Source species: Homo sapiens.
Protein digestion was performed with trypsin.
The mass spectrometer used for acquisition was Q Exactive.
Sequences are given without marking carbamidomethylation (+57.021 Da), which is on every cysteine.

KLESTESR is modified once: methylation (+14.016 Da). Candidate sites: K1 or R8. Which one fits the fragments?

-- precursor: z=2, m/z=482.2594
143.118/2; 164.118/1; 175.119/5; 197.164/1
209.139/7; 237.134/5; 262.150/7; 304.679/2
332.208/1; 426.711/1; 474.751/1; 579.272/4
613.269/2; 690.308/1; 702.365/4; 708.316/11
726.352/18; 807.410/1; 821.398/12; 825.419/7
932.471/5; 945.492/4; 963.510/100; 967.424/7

The modification must be on K1, not on R8, to fit y2 at 262.150, y6 at 708.316 and y7 at 821.398. The peptide is K(+14.02)LESTESR, with the modification on K1.

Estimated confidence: high, 90%
Matched peaks: y1 = 175.12, y2 = 262.15, y5 = 579.27, y6 = 708.32, y7 = 821.40, b6 = 702.37, y6-H2O = 690.31, precursor = 963.51